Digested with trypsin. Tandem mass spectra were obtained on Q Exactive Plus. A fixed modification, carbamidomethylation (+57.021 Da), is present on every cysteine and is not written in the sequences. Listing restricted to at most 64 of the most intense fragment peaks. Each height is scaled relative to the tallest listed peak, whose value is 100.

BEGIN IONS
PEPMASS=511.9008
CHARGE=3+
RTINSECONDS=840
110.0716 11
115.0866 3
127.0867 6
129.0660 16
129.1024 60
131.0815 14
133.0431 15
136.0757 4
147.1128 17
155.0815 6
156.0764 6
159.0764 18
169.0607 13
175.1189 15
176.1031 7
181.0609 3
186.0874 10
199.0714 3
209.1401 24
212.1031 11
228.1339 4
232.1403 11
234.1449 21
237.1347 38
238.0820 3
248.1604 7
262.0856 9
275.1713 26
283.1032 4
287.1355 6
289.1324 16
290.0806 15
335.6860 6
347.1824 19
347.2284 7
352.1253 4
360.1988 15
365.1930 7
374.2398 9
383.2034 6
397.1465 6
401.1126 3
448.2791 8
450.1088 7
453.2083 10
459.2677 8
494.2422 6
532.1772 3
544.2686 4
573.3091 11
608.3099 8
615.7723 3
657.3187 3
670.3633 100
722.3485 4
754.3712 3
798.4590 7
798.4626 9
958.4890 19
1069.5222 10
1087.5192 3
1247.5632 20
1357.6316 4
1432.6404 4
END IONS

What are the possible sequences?
TGQCECKPNVQGR, confident, 99%

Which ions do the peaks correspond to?
y6 = 670.3633; y10 = 1247.5632; y8 = 958.4890; b2 = 159.0764; imm C(cam) = 133.0431; y3 = 360.1988; y1 = 175.1189; a2 = 131.0815; y5 = 573.3091; y2 = 232.1403; y9-18 = 1069.5222; y4 = 459.2677; y7 = 798.4590; internal-CEC = 450.1088; b3 = 287.1355; y6^2 = 335.6860; y9^2 = 544.2686; y12 = 1432.6404; y10-17^2 = 615.7723
Another precursor seems to contribute: EGNNCTLSK (2+, m/z 511.73): y1 = 147.1128; y2 = 234.1449; y3 = 347.2284; y4 = 448.2791; y5 = 608.3099; y6 = 722.3485